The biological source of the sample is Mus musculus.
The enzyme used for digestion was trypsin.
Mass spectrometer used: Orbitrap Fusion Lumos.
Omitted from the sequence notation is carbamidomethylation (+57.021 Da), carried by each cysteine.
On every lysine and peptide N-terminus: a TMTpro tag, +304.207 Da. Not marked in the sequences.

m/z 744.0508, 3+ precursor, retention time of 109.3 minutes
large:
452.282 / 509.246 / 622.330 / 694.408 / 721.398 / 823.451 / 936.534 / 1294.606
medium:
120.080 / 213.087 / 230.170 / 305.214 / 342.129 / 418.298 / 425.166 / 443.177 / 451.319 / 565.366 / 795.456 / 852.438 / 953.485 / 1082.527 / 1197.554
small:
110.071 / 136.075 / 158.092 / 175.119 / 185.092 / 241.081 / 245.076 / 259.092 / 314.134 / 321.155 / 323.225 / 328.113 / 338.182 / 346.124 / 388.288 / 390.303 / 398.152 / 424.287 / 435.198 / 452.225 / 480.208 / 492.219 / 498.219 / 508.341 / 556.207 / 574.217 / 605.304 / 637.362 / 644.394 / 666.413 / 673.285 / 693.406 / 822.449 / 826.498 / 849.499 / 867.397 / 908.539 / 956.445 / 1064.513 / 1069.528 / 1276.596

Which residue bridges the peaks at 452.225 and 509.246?
Subtraction gives 57.021, which matches the residue mass of glycine (G) (57.021).

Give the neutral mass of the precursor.
2229.131 Da, where the mass equals 3 times (m/z − 1.00728).

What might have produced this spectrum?
FIEEIPDETMVIGNYR
Confidence in the match: very strong, 99%

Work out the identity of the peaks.
| m/z | ion |
|---|---|
| 120.080 | imm. F |
| 136.075 | imm. Y |
| 158.092 | y1-NH3 |
| 175.119 | y1 |
| 185.092 | int PD-CO |
| 213.087 | int PD |
| 241.081 | int EE-H2O |
| 245.076 | int DE |
| 259.092 | int EE |
| 305.214 | tag ion |
| 321.155 | y2-NH3 |
| 328.113 | int DET-H2O |
| 338.182 | y2 |
| 342.129 | int PDE |
| 346.124 | int DET |
| 424.287 | a1 |
| 435.198 | y3-NH3 |
| 443.177 | int PDET |
| 452.225 | y3 |
| 452.282 | b1 |
| 492.219 | y4-NH3 |
| 509.246 | y4 |
| 565.366 | b2 |
| 574.217 | int PDETM |
| 605.304 | y5-NH3 |
| 622.330 | y5 |
| 666.413 | a3 |
| 673.285 | int PDETMV |
| 694.408 | b3 |
| 721.398 | y6 |
| 795.456 | a4 |
| 823.451 | b4 |
| 852.438 | y7 |
| 908.539 | a5 |
| 936.534 | b5 |
| 953.485 | y8 |
| 1064.513 | y9-H2O |
| 1082.527 | y9 |
| 1197.554 | y10 |
| 1276.596 | y11-H2O |
| 1294.606 | y11 |

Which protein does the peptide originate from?
Transmembrane emp24 domain-containing protein 4 (Tmed4, Q8R1V4), residues 42 to 57 (not unique: other genes encoding it, 1).

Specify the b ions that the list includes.
b1, b2, b3, b4 and b5.

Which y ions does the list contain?
y1, y2, y3, y4, y5, y6, y7, y8, y9, y10 and y11.